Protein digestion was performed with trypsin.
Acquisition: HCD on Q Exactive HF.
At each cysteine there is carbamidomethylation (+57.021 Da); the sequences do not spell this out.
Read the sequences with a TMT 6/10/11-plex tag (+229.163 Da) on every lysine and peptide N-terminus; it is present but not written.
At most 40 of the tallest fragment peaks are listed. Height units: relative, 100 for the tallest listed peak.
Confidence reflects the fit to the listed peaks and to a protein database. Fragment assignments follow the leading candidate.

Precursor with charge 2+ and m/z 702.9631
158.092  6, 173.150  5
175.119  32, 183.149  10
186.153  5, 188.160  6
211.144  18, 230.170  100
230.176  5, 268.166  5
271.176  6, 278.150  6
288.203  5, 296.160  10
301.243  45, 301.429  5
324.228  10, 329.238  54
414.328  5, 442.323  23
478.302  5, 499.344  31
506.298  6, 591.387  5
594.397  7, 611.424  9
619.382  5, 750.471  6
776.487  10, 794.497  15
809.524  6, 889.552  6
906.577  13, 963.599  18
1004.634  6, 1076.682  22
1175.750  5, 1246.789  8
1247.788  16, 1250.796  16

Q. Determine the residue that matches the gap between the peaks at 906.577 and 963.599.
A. Taking the difference yields 57.022, in agreement with glycine (G), residue mass 57.021.

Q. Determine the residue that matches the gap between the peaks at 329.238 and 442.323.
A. The peaks are 113.085 apart, matching leucine or isoleucine (L/I) with residue mass 113.084.

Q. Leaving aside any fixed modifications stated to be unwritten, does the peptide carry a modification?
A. Modifications to report: none.

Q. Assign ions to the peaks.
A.
175.119	y1
288.203	y2
611.424	y5
809.524	y7
906.577	y8
963.599	y9
1076.682	y10
329.238	b1
442.323	b2
499.344	b3
794.497	b6
1004.634	b8
158.092	y1-NH3
271.176	y2-NH3
594.397	y5-NH3
889.552	y8-NH3
776.487	b6-H2O
301.243	a1
414.328	a2
183.149	internal PL-CO
211.144	internal PL
268.166	internal LGP
278.150	internal PPT-H2O
296.160	internal PPT
324.228	internal PLI
506.298	internal PPTPL
619.382	internal PPTPLI
230.170	intact tag

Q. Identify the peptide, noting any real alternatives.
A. VLGPPTPLILR
Confidence: 99%

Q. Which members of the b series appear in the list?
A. b1, b2, b3, b6 and b8.

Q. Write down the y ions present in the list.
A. y1, y2, y5, y7, y8, y9 and y10.